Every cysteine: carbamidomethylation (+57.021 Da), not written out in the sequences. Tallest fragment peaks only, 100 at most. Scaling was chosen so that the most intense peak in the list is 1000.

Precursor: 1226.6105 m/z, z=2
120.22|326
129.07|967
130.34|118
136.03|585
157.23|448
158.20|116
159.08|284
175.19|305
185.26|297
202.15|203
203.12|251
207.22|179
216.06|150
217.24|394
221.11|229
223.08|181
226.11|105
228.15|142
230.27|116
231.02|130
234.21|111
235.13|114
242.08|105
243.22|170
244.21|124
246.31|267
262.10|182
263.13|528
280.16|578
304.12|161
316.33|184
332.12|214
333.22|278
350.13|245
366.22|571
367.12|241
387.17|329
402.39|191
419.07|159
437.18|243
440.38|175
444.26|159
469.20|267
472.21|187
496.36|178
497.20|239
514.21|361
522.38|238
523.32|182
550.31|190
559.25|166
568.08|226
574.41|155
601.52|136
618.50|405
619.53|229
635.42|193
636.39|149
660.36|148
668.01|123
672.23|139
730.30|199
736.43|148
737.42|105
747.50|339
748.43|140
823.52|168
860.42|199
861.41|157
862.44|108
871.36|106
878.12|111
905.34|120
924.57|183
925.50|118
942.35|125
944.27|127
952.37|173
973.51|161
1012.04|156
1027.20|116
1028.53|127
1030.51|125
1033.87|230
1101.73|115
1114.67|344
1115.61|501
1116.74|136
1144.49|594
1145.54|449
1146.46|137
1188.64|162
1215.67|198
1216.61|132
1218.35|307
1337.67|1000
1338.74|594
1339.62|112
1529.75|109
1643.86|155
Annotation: immonium Y 136.03; a2 157.23; y5 618.50; y6 747.50; b4 387.17; b2 185.26; y2 246.31; a5 522.38; y17(2+) 1033.87; y10 1215.67; y3 402.39; b5 550.31; b8 924.57; y14 1643.86; y6 M+1 748.43; y10 M+1 1216.61; b8 M+1 925.50; y9 1101.73
ID: AISDYMKDNAQNQLLESERVK [99%]
Molecular formula: C103H170N30O37S; Backbone bonds with an ion: 11 of 20; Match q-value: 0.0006; Observed mass: 2451.206 Da

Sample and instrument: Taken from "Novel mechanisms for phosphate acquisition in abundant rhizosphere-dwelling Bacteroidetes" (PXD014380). Species sampled: Flavobacterium sp. 316. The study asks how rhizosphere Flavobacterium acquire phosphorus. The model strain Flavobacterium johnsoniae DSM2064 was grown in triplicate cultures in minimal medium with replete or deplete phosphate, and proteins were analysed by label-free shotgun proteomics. The sample: strain: DSM2064 (UW101); treatment: phosphate deplete; dose: 50 µM KH2PO4; medium: Minimal A medium with glucose. Enzyme used for proteolysis: trypsin. Analysis was carried out on Orbitrap Fusion ETD. Fragment m/z values are accurate only to about 0.5.